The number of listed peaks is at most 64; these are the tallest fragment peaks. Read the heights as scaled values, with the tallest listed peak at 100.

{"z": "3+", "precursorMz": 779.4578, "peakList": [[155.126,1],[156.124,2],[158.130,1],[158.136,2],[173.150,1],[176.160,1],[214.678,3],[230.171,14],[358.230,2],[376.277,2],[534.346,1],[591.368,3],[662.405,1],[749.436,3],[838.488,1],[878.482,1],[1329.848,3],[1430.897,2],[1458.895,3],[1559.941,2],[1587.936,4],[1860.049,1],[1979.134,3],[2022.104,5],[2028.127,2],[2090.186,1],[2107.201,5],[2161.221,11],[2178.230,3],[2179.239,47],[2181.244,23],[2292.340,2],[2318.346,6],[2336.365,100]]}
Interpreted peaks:
2336.37	precursor+
230.17	intact tag
1587.94	b7+
1979.13	y12+
591.37	y4+
1458.90	b6+
749.44	y6+
1329.85	b5+
376.28	y1+
358.23	b1+
1559.94	a7+
1430.90	a6+
662.41	y5+
878.48	y7+
534.35	y3+
1860.05	b11+
Putative peptide: [TMT6plex]-QQK[TMT6plex]K[TMT6plex]EEESAGGTK[TMT6plex]
Certainty: 90%
Other contenders: -
Modifications: a TMT 6/10/11-plex tag on the N-terminus, a TMT 6/10/11-plex tag on K3, a TMT 6/10/11-plex tag on K4 and a TMT 6/10/11-plex tag on K13 | Elemental formula: C89[13C]16H178N22[15N]4O32 | Theoretical neutral mass: 2335.3519 Da | Precursor error: -0.1 ppm | Share of listed intensity explained: 55% | Bond coverage: 9 of 12 | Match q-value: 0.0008 | Organism: Homo sapiens | Measured neutral mass: 2335.352 Da | Order taken from the database: Q2-E5

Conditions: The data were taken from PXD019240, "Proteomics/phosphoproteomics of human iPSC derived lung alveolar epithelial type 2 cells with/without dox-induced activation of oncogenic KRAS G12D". Sample: Homo sapiens. Conditions of this sample: strain: iPSC line with NKX2-1 GFP and SFTPC tdTomato reporters; material: iPSC-derived alveolar epithelial type 2 cells; genotype: doxycycline-inducible KRAS G12D in AAVS1; extract: whole proteome; tmt mix: doxycycline vs vehicle. Protease: trypsin. Run on Q Exactive HF-X. These are deconvoluted peaks, so an ion of higher charge, the precursor included, can appear at its 1+ m/z.